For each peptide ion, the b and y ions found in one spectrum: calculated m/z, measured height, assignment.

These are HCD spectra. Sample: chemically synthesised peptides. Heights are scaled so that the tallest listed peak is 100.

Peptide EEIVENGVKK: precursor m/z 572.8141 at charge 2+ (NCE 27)
773.4516   100% "y7+"
674.3832   82% "y6+"
259.0925   71% "b2+"
886.5356   56% "y8+"
443.7715   53% "y8++"
545.3406   29% "y5+"
372.1765   26% "b3+"
387.2294   18% "y7++"
508.2928   15% "y9++"
147.1128   14% "y1+"
275.2078   14% "y2+"
431.2976   8% "y4+"
471.2449   6% "b4+"
600.2875   2% "b5+"
998.5153   2% "b9+"
870.4203   2% "b8+"
1015.5782   2% "y9+"
771.3519   2% "b7+"
374.2762   2% "y3+"
714.3304   1% "b6+"
337.6952   1% "y6++"

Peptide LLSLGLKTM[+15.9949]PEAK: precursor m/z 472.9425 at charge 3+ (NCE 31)
595.8261   100% "y11++"
495.7681   33% "y9++"
227.1754   26% "b2+"
218.1499   25% "y2+"
652.3682   25% "y12++"
692.3284   21% "y6+"
444.2453   18% "y4+"
552.3101   17% "y10++"
820.4233   15% "y7+"
990.5289   11% "y9+"
147.1128   10% "y1+"
410.7153   8% "y7++"
314.2074   6% "b3+"
467.2573   5% "y8++"
591.2807   4% "y5+"
933.5074   2% "y8+"
347.1925   1% "y3+"
484.3130   1% "b5+"

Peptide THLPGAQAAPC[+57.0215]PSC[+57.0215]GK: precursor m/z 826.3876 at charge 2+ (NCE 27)
1300.5773   100% "y13+"
352.1979   76% "b3+"
239.1139   44% "b2+"
707.3343   26% "y14++"
805.3331   25% "y7+"
650.7923   18% "y13++"
847.4421   11% "b9+"
1413.6614   10% "y14+"
548.2497   10% "y5+"
876.3702   8% "y8+"
947.4073   7% "y9+"
1104.5255   5% "b11+"
776.4050   4% "b8+"
577.3093   2% "b6+"
1203.5245   2% "y12+"
1075.4659   2% "y10+"
705.3679   1% "b7+"

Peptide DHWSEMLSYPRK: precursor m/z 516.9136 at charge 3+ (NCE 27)
650.3621   100% "y5+"
648.8239   49% "y10++"
786.2875   48% "b6+"
400.2667   47% "y3+"
253.0931   43% "b2+"
655.2471   42% "b5+"
563.3300   27% "y4+"
763.4461   21% "y6+"
555.7842   15% "y9++"
325.6847   13% "y5++"
439.1725   12% "b3+"
382.2267   11% "y6++"
899.3716   8% "b7+"
447.7469   8% "y7++"
282.1686   7% "y4++"
526.2045   5% "b4+"
986.4036   5% "b8+"
493.7055   4% "b8++"
894.4866   4% "y7+"
512.2682   2% "y8++"
450.1895   2% "b7++"
200.6370   2% "y3++"
393.6474   2% "b6++"
147.1128   2% "y1+"
328.1272   1% "b5++"
1110.5612   1% "y9+"
1023.5292   1% "y8+"
303.2139   1% "y2+"
701.8141   1% "b11++"

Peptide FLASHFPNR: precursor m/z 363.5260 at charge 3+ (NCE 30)
386.2146   100% "y3+"
533.2831   87% "y4+"
335.6746   46% "y5++"
175.1190   24% "y1+"
379.1906   22% "y6++"
414.7092   20% "y7++"
670.3420   15% "y5+"
757.3740   14% "y6+"
471.2512   7% "y8++"
261.1598   6% "b2+"
828.4111   4% "y7+"
289.1619   3% "y2+"
556.2878   2% "b5+"
193.6110   1% "y3++"
267.1452   1% "y4++"

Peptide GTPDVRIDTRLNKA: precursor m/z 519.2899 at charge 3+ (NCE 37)
593.3568   100% "y10++"
699.3966   71% "y12++"
351.7165   31% "y6++"
702.4257   17% "y6+"
650.8702   17% "y11++"
159.0764   15% "b2+"
854.4366   5% "b8+"
218.1499   4% "y2+"
930.5367   3% "y8+"
817.4526   2% "y7+"
543.8226   2% "y9++"
332.1928   1% "y3+"
445.2769   1% "y4+"

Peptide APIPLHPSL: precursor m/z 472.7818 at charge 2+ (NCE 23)
663.3824   100% "y6+"
437.2633   30% "y8++"
169.0972   30% "b2+"
282.1812   24% "b3+"
776.4665   21% "y7+"
316.1867   11% "y3+"
629.3770   9% "b6+"
388.7369   8% "y7++"
332.1949   4% "y6++"
407.2345   3% "b8++"
453.2456   3% "y4+"
873.5193   3% "y8+"
132.1019   2% "y1+"
110.0706   1% "imm(H)"
566.3297   1% "y5+"
379.2340   1% "b4+"
492.3181   1% "b5+"
219.1339   1% "y2+"
363.7185   1% "b7++"
726.4297   1% "b7+"

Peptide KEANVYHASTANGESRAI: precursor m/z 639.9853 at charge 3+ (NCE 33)
421.7114   100% "b7++"
1005.4960   78% "y10+"
746.3792   71% "y7+"
705.3566   63% "b6+"
1076.5331   56% "y11+"
817.4163   53% "y8+"
632.3362   47% "y6+"
446.2722   47% "y4+"
918.4639   44% "y9+"
457.2299   41% "b8++"
607.2996   35% "y12++"
830.9055   35% "y16++"
895.4268   33% "y17++"
500.7460   25% "b9++"
1213.5920   18% "y12+"
443.2249   13% "b4+"
842.4155   12% "b7+"
688.8313   12% "y13++"
575.3148   10% "y5+"
551.2698   9% "b10++"
258.1448   8% "b2+"
795.3870   7% "y15++"
586.7884   6% "b11++"
643.8098   6% "b12++"
329.1819   5% "b3+"
738.3655   5% "y14++"
913.4526   4% "b8+"
1376.6553   4% "y13+"
672.3206   4% "b13++"
359.2401   3% "y3+"
132.1019   3% "y1+"
203.1390   2% "y2+"
736.8419   2% "b14++"
1000.4847   2% "b9+"
373.6932   1% "y7++"

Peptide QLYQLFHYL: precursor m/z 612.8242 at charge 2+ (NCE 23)
983.4985   100% "y7+"
692.3766   72% "y5+"
579.2925   66% "y4+"
432.2242   43% "y3+"
820.4352   42% "y6+"
242.1499   37% "b2+"
492.2529   28% "y7++"
295.1652   28% "y2+"
405.2133   25% "b3+"
547.2769   16% "b8++"
465.7452   7% "b7++"
1096.5826   7% "y8+"
410.7213   7% "y6++"
533.2719   7% "b4+"
646.3559   6% "b5+"
930.4832   5% "b7+"
132.1019   4% "y1+"
793.4243   3% "b6+"

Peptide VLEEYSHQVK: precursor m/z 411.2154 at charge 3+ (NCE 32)
147.1128   100% "y1+"
598.3307   67% "y5+"
761.3940   47% "y6+"
511.2987   43% "y4+"
381.2007   41% "y6++"
890.4366   29% "y7+"
374.2398   27% "y3+"
246.1812   25% "y2+"
510.2433   21% "y8++"
213.1598   16% "b2+"
1019.4792   16% "y8+"
299.6690   15% "y5++"

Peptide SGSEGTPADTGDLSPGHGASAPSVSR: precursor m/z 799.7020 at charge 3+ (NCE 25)
939.9507   100% "y20++"
519.2045   19% "b6+"
361.1354   15% "b4+"
561.7861   14% "y12++"
1122.5651   13% "y12+"
545.3042   9% "y5+"
831.4319   9% "y9+"
1018.9852   9% "y22++"
798.3923   9% "y17++"
232.0928   8% "b3+"
891.4243   7% "y19++"
747.8684   7% "y16++"
990.4745   6% "y21++"
605.3022   6% "y13++"
855.9057   5% "y18++"
661.8442   5% "y14++"
703.3734   4% "y7+"
719.3577   4% "y15++"
616.3413   4% "y6+"
145.0608   4% "b2+"
175.1190   3% "y1+"
1209.5970   3% "y13+"
418.1569   3% "b5+"
774.4105   2% "y8+"
262.1510   2% "y2+"
484.7491   2% "y10++"

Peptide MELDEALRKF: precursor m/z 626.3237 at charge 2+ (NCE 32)
261.0904   100% "b2+"
878.4730   82% "y7+"
991.5571   80% "y8+"
166.0863   56% "y1+"
763.4461   39% "y6+"
634.4035   32% "y5+"
496.2822   29% "y8++"
1120.5997   19% "y9+"
294.1812   19% "y2+"
450.2823   13% "y3+"
563.3664   12% "y4+"
560.8035   8% "y9++"
543.7842   7% "b9++"
374.1744   6% "b3+"
439.7402   5% "y7++"

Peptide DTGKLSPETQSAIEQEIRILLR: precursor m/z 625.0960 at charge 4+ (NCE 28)
720.9303   100% "y12++"
641.8957   52% "y10++"
677.4142   43% "y11++"
585.3537   24% "y9++"
784.9596   23% "y13++"
828.4098   19% "b8+"
602.3144   19% "b6+"
835.4834   10% "y14++"
217.0819   10% "b2+"
465.2324   7% "b9++"
632.6898   7% "y16+++"
572.7776   7% "b11++"
761.1006   7% "y20+++"
520.8324   6% "y8++"
557.3247   5% "y14+++"
414.7085   5% "b8++"
929.4575   5% "b9+"
515.2824   4% "b5+"
175.1190   4% "y1+"
529.2617   3% "b10++"
523.6422   3% "y13+++"
699.3672   3% "b7+"
608.2962   2% "b12++"
729.3596   2% "b14++"
350.1872   2% "b7++"
392.2818   2% "y6++"
402.1983   2% "b4+"
1057.5160   2% "b10+"
428.2662   2% "y10+++"
900.0047   2% "y15++"
480.9559   1% "y12+++"
1215.5852   1% "b12+"
456.8031   1% "y7++"
335.7398   1% "y5++"